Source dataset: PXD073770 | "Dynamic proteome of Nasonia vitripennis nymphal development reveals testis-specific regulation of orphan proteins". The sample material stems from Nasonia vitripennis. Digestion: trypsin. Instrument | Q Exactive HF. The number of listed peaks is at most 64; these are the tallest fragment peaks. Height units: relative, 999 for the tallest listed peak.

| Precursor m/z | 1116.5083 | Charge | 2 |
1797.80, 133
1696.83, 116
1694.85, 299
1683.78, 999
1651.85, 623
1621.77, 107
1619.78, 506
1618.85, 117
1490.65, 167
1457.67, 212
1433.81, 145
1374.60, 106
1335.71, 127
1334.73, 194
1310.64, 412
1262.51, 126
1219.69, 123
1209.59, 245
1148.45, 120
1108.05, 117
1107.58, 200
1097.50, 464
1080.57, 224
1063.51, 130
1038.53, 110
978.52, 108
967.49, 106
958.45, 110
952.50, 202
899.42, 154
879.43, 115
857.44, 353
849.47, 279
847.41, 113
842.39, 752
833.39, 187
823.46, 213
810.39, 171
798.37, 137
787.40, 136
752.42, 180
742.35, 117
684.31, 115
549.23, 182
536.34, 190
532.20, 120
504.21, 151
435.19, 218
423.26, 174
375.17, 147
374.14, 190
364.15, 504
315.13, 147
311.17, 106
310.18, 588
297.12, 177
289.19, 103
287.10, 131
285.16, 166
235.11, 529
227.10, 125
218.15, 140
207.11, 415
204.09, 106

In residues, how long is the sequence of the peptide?
19 residues in total.

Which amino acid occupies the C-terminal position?
Residue: lysine (K).

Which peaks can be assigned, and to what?
310.18,y2 +YK
423.26,y3 +I
536.34,y4 +L
752.42,y6 +TD
823.46,y7 +A
952.50,y8 +E
1080.57,y9 +Q
1209.59,y10 +E
1310.64,y11 +T
1457.67,y12 +M(+15.99)
1683.78,y14 +PE
842.39,y14^2
1797.80,y15 +N
899.42,y15^2
235.11,b2 +AY
364.15,b3 +E
435.19,b4 +A
549.23,b5 +N
1063.51,y9-17
1619.78,y14-64
810.39,y14-64^2
833.39,y14-18^2
532.20,b5-17
1262.51,b11-18
207.11,a2
227.10,int. PE
297.12,int. EAN-18
315.13,int. EAN
374.14,int. PEM(+15.99)

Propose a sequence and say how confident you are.
AYEANPEM(+15.99)TEQEATDLIYK
ID confidence: high

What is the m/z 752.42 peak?
m/z 752.42 represents y6, namely the last 6 residues (TDLIYK), charge 1+.

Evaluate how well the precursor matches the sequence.
theoretical_mz=1116.5043; error=+3.6 ppm.